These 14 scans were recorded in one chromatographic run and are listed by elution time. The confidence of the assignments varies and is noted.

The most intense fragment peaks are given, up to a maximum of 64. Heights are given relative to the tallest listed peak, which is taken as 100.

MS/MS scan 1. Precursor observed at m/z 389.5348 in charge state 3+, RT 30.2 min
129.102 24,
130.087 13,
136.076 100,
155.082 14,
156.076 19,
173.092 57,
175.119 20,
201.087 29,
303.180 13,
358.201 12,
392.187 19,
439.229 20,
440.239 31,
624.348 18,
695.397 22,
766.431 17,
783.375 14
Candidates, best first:
1. AEAEAAAIHGAR | 0.99
PTMs: none
Matched intensity: 52%
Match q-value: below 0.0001
Ions assigned: a2 (173.092), y4 (440.239), b2 (201.087), y7 (695.397), y1 (175.119), y9-H2O++ (439.229), y6 (624.348), y8 (766.431), y3 (303.180)

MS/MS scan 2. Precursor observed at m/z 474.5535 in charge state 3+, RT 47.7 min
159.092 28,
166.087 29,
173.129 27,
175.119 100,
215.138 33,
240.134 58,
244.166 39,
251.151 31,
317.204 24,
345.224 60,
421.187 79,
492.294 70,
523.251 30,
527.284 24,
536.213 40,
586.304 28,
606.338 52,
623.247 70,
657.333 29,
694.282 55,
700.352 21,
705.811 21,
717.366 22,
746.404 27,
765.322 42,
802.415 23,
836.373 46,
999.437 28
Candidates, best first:
1. TALHYAAASDMDR | 0.99
PTMs: none
Matched intensity: 42%
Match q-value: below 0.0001
Ions assigned: y1 (175.119), y3 (421.187), y5 (623.247), y6 (694.282), y7 (765.322), y4 (536.213), int LH (251.151), b6 (657.333), b5 (586.304)

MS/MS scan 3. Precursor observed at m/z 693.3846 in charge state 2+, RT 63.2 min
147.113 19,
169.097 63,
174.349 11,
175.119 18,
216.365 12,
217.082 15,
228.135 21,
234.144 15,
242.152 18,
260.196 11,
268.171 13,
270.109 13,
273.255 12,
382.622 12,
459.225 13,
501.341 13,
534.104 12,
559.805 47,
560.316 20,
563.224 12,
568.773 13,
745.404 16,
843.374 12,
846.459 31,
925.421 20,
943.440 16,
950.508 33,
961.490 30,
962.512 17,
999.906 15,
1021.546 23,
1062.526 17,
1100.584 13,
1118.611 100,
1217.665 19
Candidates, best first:
1. APVPASTSVLGTASK | 0.90
PTMs: none
Matched intensity: 55%
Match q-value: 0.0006
Ions assigned: y12 (1118.611), b2 (169.097), y12++ (559.805), y10 (950.508), y9-NH3 (846.459), y11 (1021.546), y1 (147.113), y13 (1217.665), b11-H2O (962.512), y8-NH3 (745.404), y2 (234.144), y12-H2O (1100.584), b3 (268.171)

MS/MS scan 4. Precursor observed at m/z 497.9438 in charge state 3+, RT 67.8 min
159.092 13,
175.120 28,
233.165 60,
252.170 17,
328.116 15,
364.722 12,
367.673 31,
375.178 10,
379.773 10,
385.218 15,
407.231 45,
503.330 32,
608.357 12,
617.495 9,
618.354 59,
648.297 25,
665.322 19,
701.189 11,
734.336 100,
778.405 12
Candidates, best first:
1. FEKDQIIDSLKR | 0.90
PTMs: none
Matched intensity: 32%
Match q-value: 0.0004
Ions assigned: y5 (618.354), y4 (503.330), y1 (175.120), b5 (648.297), y4++ (252.170), y10++ (608.357)

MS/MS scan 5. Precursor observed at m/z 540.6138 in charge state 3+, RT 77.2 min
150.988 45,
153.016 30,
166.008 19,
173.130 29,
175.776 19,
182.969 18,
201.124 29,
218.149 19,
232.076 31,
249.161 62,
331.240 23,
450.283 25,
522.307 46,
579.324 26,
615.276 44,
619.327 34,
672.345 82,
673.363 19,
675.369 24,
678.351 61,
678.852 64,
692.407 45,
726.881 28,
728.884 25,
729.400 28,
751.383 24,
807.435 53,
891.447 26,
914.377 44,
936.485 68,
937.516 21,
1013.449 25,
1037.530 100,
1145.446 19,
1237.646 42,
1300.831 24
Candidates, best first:
1. YLLDRDDPSDVLAK | 0.90
PTMs: none
Matched intensity: 20%
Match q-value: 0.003
Ions assigned: y12++ (672.345), a2 (249.161), y2-NH3 (201.124), y7 (729.400), y13++ (728.884), y3 (331.240), y2 (218.149)

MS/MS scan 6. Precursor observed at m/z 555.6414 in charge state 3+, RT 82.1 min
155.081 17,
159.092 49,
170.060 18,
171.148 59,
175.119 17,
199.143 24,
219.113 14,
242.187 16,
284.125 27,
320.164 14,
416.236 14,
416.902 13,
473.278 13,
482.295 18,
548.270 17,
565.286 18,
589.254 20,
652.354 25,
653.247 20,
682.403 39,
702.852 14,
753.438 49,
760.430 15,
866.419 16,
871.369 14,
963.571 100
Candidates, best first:
1. VVYGPGEPLAGTVHLR | 0.90
PTMs: none
Matched intensity: 59%
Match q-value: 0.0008
Ions assigned: y9 (963.571), a2 (171.148), y7 (753.438), y6 (682.403), int PGE (284.125), y13++ (652.354), b2 (199.143), y9++ (482.295), y1 (175.119), int GP (155.081), y9-H2O++ (473.278)

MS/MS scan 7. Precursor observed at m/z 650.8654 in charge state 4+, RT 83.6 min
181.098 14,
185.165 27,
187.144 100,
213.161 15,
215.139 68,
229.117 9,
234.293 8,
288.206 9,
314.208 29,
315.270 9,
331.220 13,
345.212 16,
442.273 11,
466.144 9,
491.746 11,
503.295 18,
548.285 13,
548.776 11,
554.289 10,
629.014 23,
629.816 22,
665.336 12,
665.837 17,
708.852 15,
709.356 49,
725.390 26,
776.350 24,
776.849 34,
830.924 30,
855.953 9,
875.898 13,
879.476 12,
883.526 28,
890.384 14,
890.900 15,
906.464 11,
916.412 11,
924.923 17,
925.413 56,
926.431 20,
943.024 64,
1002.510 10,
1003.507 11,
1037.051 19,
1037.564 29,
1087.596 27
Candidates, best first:
1. TLVITSTPASPNRELHPQLLSPTK | 0.90
PTMs: none
Matched intensity: 44%
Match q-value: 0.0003
Ions assigned: a2 (187.144), b2 (215.139), y17++ (943.024), b3 (314.208), y8 (883.526), int LV-CO (185.165), y20++ (1087.596), y20+++ (725.390), y17+++ (629.014), y19++ (1037.051), y3 (345.212), int LV (213.161), y8++ (442.273)

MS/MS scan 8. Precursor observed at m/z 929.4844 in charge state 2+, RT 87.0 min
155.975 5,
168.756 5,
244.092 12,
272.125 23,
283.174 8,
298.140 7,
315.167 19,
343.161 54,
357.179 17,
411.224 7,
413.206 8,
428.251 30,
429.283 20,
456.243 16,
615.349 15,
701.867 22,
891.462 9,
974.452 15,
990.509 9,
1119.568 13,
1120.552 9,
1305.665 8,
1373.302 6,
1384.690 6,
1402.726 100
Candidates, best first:
1. VGDAIPSVEVFEGEPGKK | 0.99
PTMs: none
Matched intensity: 84%
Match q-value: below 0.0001
Ions assigned: y13 (1402.726), b4 (343.161), a5 (428.251), b3 (272.125), y13++ (701.867), y4 (429.283), a4 (315.167), int GDAI (357.179), b5 (456.243), y6 (615.349), y10 (1119.568), int GDA (244.092), y8 (891.462), int PSVE (413.206), y12 (1305.665), int PGK (283.174)

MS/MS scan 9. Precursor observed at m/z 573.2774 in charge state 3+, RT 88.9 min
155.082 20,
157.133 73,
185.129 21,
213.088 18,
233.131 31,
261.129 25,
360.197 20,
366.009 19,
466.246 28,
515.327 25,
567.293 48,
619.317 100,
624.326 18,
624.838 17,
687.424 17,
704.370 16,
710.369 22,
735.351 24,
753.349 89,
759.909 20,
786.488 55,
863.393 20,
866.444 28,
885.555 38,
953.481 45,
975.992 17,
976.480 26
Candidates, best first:
1. YKDNPFSLGETFGSR | 0.90
PTMs: none
Matched intensity: 30%
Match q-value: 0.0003
Ions assigned: y7 (753.349), y5 (567.293), y9 (953.481), y4 (466.246), y8 (866.444), y7-H2O (735.351)

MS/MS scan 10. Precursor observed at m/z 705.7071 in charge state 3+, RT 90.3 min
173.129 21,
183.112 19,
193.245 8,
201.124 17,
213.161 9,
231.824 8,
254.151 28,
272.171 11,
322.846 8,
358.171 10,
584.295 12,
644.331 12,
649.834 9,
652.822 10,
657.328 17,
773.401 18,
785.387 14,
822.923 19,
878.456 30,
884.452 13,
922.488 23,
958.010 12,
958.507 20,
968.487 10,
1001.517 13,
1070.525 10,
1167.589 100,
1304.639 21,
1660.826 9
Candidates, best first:
1. LSAAQVLQHPWVQGQAPER | 0.98
PTMs: none
Matched intensity: 85%
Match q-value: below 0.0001
Ions assigned: y10 (1167.589), y15-NH3++ (878.456), b3-H2O (254.151), y16++ (922.488), y11 (1304.639), a2 (173.129), y17++ isotope (958.507), y14++ (822.923), b2-H2O (183.112), y13++ (773.401), b2 (201.124), y6 (657.328), y7 (785.387), y18++ (1001.517), y8 (884.452), y17++ (958.010), y10++ (584.295), int SAAQ (358.171), y9 (1070.525), y11++ (652.822), int VL (213.161)

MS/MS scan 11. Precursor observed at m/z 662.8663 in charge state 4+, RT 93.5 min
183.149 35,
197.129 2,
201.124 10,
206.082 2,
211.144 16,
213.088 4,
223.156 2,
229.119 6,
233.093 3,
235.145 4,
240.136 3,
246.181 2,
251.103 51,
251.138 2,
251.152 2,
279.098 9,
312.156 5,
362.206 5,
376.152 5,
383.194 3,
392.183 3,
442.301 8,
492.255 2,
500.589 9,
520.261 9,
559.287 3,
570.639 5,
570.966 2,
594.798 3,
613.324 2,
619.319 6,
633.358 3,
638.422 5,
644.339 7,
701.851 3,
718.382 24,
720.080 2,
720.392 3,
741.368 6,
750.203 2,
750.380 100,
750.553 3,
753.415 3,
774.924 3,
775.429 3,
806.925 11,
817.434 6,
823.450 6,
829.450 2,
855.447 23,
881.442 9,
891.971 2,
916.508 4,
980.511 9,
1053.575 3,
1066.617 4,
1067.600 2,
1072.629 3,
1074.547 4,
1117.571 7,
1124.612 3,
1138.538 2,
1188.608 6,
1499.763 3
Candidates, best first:
1. VEYVIGRYPQENKGTYIPVPVVK | 0.90
PTMs: none
Matched intensity: 13%
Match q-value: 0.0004
Ions assigned: a2 (201.124), b8 (980.511), y4 (442.301), b2 (229.119), b14++ (817.434), b10-NH3 (1188.608), y6 (638.422), y16++ (916.508), b3 (392.183), b10-NH3++ (594.798), y10 (1072.629), y2 (246.181), y19+++ (720.080)
Likely also present: DYPLPDVAHVTM[Oxidation]LSASQK, charge 3, m/z 663.33; its peaks: b2 (279.098), y3 (362.206), b3 (376.152), y6 (633.358), y8 (881.442), y10 (1117.571), y14 (1499.763)

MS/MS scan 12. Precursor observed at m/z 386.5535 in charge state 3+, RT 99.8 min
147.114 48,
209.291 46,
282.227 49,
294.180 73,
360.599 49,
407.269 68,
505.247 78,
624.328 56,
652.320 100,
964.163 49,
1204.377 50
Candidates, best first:
1. SRGFGFVLFK | 0.99
PTMs: none
Matched intensity: 63%
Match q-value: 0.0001
Ions assigned: b6 (652.320), b5 (505.247), y2 (294.180), y3 (407.269), a6 (624.328), y1 (147.114)

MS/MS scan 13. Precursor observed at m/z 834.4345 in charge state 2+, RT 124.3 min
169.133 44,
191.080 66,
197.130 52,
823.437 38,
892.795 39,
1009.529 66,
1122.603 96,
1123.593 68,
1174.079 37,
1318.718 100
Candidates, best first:
1. YWPVLDATFVMVAR | 0.90
PTMs: none
Matched intensity: 65%
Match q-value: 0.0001
Ions assigned: y12 (1318.718), y10 (1122.603), y9 (1009.529), int PV (197.130), int PV-CO (169.133), y7 (823.437)

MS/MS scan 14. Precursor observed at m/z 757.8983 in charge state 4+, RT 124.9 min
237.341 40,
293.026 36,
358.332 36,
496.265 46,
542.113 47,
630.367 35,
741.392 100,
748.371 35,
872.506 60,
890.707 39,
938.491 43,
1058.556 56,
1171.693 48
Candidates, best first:
1. HVLVEYPMALSFAAAQELWELAAQKGR | 0.60
Ions assigned: b6 (741.392), y8 (872.506), y9 (1058.556), y17++ (938.491), y6 (630.367)

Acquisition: In terms of species, the sample is from Mus musculus. Digestion: trypsin. Measured on Orbitrap Exploris 480 (HCD).